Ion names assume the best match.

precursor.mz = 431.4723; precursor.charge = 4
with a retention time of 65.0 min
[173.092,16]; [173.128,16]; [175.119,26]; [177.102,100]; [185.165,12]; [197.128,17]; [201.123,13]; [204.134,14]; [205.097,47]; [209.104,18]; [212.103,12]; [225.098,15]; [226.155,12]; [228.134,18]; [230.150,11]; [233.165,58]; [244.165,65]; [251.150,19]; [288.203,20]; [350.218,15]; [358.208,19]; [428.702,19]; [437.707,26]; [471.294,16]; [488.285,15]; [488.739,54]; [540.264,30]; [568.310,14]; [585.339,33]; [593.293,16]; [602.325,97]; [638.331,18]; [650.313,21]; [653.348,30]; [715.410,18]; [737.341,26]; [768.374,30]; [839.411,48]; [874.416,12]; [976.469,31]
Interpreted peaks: 175.12: y1 | 177.10: a2 | 205.10: b2 | 228.13: internal LGG | 350.22: internal LVH | 488.74: y9++ | 540.26: y5 | 638.33: y12++ | 653.35: y6 | 768.37: y7 | 839.41: y8 | 976.47: y9
Plausible peptides: {"FGATASLVHADLGGHNR": 0.99}
Precursor error: +0.2 ppm
Bonds covered: 8 of 16
From protein: S-adenosyl-L-methionine methyltransferase (SPO0562, Q5LVY3)
Location: 102-118
Taxon: Ruegeria pomeroyi
Measured neutral mass: 1721.860 Da
Stretches of unproven order: F1-G2, A3-A5, S6-V8, G13-N16

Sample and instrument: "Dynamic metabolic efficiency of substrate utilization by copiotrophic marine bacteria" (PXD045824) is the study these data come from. The study covers Alteromonas macleodii and Ruegeria pomeroyi DSS-3. The sample: strain: DSS-3; material: cells; medium: glucose + acetate. Peptides were produced with trypsin as the protease. Instrument of acquisition: Orbitrap Fusion.